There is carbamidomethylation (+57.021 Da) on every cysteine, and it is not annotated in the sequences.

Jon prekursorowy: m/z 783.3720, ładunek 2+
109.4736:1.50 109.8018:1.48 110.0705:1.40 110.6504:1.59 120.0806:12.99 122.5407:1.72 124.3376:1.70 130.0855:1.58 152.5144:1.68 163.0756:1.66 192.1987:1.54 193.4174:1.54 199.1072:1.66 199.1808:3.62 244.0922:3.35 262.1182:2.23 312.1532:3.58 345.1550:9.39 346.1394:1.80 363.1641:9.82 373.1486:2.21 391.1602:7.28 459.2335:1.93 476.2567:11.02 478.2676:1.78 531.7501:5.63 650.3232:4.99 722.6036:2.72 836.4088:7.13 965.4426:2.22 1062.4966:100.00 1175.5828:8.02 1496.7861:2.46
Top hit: EGGFLPEWSSPGFR - near certain, 99%
Chemical formula: C73H100N18O21
Monoisotopic mass: 1564.7310 Da
Mass error: -1.0 ppm
Backbone bonds with an ion: 7 of 13
Measured neutral mass: 1564.729 Da
Order not fixed by the main ion series: E1-G3, P11-R14
Explained peaks: 120.08 (imm F), 244.09 (b3), 262.12 (internal GGF), 363.16 (a4), 373.15 (b4-H2O), 391.16 (b4), 459.23 (y4-NH3), 476.26 (y4), 531.75 (y9++), 650.32 (y6), 836.41 (y7), 965.44 (y8), 1062.50 (y9), 1175.58 (y10)

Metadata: This one is from Flavobacterium johnsoniae. Enzyme: trypsin. Tandem mass spectra were obtained on Q Exactive Plus. Peaks come from MaxQuant's processed lists, in which most multiply charged fragments are given as 1+.